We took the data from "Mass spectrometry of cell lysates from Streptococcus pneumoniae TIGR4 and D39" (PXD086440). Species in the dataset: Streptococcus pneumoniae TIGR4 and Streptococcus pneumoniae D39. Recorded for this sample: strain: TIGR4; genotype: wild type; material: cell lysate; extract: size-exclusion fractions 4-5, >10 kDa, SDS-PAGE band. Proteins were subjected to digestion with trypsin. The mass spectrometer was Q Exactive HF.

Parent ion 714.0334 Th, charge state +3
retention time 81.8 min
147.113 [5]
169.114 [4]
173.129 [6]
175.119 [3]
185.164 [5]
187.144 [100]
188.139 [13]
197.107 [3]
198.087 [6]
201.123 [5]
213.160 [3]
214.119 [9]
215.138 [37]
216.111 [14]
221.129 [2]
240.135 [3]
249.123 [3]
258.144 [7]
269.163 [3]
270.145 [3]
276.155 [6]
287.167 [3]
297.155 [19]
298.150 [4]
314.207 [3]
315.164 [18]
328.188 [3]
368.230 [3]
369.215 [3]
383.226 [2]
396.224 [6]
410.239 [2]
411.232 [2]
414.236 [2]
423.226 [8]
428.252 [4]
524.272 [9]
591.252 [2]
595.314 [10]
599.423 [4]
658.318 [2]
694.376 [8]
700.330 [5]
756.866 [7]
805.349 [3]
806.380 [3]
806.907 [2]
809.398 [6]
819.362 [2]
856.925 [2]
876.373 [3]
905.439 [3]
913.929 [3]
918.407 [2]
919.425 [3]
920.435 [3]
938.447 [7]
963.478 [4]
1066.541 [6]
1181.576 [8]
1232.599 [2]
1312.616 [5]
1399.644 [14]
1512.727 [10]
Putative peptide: TLVNTVLSMDKEDVATFEK
Certainty: 99%
Competing matches: none
Molecular formula: C93H154N22O33S | Calculated mass: 2139.0769 Da | Error: +0.7 ppm | Matched intensity: 77% | Cleavages seen: 16 of 18 | Protein: PTS system mannose-specific EIIAB component (manL, A0A0H2ZLY8) | Residues: 280-298 | Taxon: Streptococcus pneumoniae | Order not shown by the fragments: T1-L2, T5-V6
Labelled peaks: 147.113: y1; 173.129: int. TV-CO; 185.164: int. LV-CO; 187.144: a2; 201.123: int. TV; 213.160: int. LV; 214.119: int. VN; 215.138: b2; 221.129: int. TF-CO; 249.123: int. TF; 258.144: y2-H2O; 276.155: y2; 297.155: int. VNT-H2O; 314.207: b3; 315.164: int. VNT; 410.239: b4-H2O; 411.232: b4-NH3; 414.236: int. VNTV; 423.226: y3; 428.252: b4; 524.272: y4; 595.314: y5; 694.376: y6; 700.330: y12²⁺; 756.866: y13²⁺; 809.398: y7; 856.925: y15²⁺; 905.439: y16-NH3²⁺; 920.435: y8-H2O; 938.447: y8; 963.478: y17²⁺; 1066.541: y9; 1181.576: y10; 1312.616: y11; 1399.644: y12; 1512.727: y13